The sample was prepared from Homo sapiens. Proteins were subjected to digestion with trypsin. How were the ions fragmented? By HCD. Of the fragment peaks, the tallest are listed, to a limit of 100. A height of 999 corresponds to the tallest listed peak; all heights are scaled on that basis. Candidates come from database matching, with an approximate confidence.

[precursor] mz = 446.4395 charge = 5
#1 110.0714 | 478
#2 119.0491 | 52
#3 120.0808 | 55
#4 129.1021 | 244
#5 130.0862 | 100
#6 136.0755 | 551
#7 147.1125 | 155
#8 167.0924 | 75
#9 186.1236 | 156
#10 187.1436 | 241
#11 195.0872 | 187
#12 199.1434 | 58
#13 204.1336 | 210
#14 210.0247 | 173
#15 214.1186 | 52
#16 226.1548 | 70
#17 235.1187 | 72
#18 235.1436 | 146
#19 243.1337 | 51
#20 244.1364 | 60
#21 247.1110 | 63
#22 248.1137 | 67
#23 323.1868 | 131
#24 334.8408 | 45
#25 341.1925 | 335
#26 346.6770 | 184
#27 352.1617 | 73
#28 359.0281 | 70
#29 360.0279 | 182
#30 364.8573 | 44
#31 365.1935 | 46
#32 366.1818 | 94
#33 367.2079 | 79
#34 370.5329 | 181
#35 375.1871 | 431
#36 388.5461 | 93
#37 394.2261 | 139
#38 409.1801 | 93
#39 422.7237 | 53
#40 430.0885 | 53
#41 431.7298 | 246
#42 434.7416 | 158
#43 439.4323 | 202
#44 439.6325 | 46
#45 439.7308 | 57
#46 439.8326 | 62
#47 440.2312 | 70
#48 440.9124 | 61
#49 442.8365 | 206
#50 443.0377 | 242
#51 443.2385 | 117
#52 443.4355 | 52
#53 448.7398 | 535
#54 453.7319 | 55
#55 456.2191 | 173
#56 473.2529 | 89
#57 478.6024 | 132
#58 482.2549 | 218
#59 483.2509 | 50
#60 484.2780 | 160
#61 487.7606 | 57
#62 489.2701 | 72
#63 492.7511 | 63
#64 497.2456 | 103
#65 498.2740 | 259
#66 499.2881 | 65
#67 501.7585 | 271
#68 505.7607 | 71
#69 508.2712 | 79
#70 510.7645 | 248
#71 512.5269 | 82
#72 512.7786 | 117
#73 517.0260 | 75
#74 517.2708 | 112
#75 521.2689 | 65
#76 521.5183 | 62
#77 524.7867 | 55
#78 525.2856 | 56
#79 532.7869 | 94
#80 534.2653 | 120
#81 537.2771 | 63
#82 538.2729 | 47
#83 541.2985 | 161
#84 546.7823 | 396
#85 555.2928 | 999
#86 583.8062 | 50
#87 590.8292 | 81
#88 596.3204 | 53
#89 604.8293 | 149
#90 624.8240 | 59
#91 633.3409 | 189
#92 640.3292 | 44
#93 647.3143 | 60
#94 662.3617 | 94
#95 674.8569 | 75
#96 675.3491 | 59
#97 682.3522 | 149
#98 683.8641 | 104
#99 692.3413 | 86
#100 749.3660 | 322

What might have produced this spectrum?
YVRDKPHVNVGTIGHVDHGK [confident]

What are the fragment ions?
147.1125: y1
204.1336: y2
341.1925: y3
456.2191: y4
555.2928: y5
692.3413: y6
346.6770: y6++
749.3660: y7
375.1871: y7++
431.7298: y8++
482.2549: y9++
510.7645: y10++
534.2653: b4
662.3617: b5
448.7398: b7++
498.2740: b8++
370.5329: b9+++
604.8293: b10++
633.3409: b11++
683.8641: b12++
129.1021: y1-H2O
130.0862: y1-NH3
186.1236: y2-H2O
537.2771: y5-H2O
366.1818: y7-H2O++
422.7237: y8-H2O++
473.2529: y9-H2O++
501.7585: y10-H2O++
439.7308: b7-H2O++
440.2312: b7-NH3++
489.2701: b8-H2O++
546.7823: b9-NH3++
596.3204: b10-NH3++
624.8240: b11-NH3++
674.8569: b12-H2O++
675.3491: b12-NH3++
235.1436: a2
442.8365: precursor-H2O^5
443.0377: precursor-NH3^5
167.0924: int. GH-CO
195.0872: int. GH
214.1186: int. VN
226.1548: int. KP
235.1187: int. PH
352.1617: int. HVD
409.1801: int. GHVD
110.0714: Imm-H
136.0755: Imm-Y
443.2385: precursor-NH3^5 13C
443.4355: precursor-NH3^5 13C2

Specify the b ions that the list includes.
b4, b5, b7, b8, b9, b10, b11 and b12.

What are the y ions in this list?
y1, y2, y3, y4, y5, y6, y7, y8, y9 and y10.